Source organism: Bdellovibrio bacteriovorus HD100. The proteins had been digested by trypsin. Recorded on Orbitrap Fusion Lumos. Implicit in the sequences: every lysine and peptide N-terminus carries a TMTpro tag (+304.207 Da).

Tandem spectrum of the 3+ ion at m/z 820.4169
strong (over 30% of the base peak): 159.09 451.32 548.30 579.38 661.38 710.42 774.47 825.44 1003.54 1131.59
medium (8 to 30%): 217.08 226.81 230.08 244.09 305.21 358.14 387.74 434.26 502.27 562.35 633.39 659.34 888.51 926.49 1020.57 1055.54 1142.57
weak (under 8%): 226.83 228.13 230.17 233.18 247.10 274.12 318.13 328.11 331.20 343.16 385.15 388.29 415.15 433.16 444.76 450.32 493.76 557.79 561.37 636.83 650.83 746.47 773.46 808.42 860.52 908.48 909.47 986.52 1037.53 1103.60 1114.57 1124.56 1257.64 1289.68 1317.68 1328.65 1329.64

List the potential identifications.
1. ENLLNDQWSETDMQK, firm, 99%

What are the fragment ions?
451.32 -> y1, 579.38 -> y2, 710.42 -> y3, 825.44 -> y4, 926.49 -> y5, 1055.54 -> y6, 1142.57 -> y7, 1328.65 -> y8, 434.26 -> b1, 548.30 -> b2, 661.38 -> b3, 774.47 -> b4, 888.51 -> b5, 1003.54 -> b6, 1131.59 -> b7, 1317.68 -> b8, 561.37 -> y2-H2O, 562.35 -> y2-NH3, 808.42 -> y4-NH3, 908.48 -> y5-H2O, 909.47 -> y5-NH3, 1037.53 -> y6-H2O, 1124.56 -> y7-H2O, 986.52 -> b6-NH3, 1114.57 -> b7-NH3, 633.39 -> a3, 746.47 -> a4, 860.52 -> a5, 1103.60 -> a7, 1289.68 -> a8, 217.08 -> internal SE, 228.13 -> internal NL, 230.08 -> internal ND, 244.09 -> internal DQ, 274.12 -> internal WS, 318.13 -> internal SET, 343.16 -> internal LND, 358.14 -> internal NDQ, 433.16 -> internal SETD, 159.09 -> imm(W), 305.21 -> intact tag, 1329.64 -> y8 isotope

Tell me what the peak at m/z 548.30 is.
mz=548.30; ion=b2; description=the first 2 residues (EN), charge 1+

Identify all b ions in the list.
b1, b2, b3, b4, b5, b6, b7 and b8.

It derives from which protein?
Penicillin-binding protein activator LpoB (Bd0220, Q6MR79), residues 58 to 72.

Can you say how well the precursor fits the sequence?
By calculation the m/z is 820.4171, which means an error of -0.3 ppm.